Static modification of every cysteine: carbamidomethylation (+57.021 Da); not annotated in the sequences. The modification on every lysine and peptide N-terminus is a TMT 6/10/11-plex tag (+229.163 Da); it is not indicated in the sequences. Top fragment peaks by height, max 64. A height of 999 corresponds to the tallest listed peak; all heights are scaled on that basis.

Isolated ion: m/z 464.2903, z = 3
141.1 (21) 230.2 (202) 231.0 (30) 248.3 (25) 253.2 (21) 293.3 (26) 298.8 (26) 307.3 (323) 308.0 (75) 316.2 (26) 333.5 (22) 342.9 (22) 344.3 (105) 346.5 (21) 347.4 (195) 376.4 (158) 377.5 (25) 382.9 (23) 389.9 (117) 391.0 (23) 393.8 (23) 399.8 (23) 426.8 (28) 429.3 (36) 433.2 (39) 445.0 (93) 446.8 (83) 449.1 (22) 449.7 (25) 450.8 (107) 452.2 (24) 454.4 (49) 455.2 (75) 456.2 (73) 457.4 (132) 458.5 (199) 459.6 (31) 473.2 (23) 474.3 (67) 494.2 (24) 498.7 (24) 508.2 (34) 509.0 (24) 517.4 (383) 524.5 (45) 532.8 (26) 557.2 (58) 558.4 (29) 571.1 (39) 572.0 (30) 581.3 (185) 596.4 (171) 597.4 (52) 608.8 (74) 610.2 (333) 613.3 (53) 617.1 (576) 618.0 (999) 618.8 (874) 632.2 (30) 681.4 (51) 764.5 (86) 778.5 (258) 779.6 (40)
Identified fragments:
- y1 +K, 376.4
- y3 +FS, 610.2
- y4 +A, 681.4
- y5 +P, 778.5
- y5++, 389.9
- y7++ +LR, 524.5
- b1 +N, 344.3
- b2 +L, 457.4
- b3 +R, 613.3
- b3++, 307.3
- b3-NH3, 596.4
- b5-NH3, 764.5
- p-H2O+++, 458.5
- y1 M+1, 377.5
- b3-NH3 M+1, 597.4
- y5 M+1, 779.6
Peptide: NLRPAFSK
P(correct): 98%
Molecular formula: C58[13C]8H109N15[15N]2O15 | Theoretical neutral mass: 1389.8498 Da | Error: -0.5 ppm | Explained intensity: 30% | Cleavages seen: 6 of 7 | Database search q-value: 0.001 | Source protein: acetyl-CoA C-acetyltransferase (PAPYR_10367, A0ABQ8U685) | Residues: 231-238 | Taxon: Paratrimastix pyriformis

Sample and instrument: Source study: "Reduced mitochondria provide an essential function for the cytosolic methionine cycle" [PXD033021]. Organism: Paratrimastix pyriformis. The sample: material: cells; tmt channels: differential centrifugation subcellular fractions (LOPIT). Protease for the digest: trypsin. Spectra were acquired by CID fragmentation; the instrument was Orbitrap Fusion. Fragment m/z values are accurate only to about 0.5.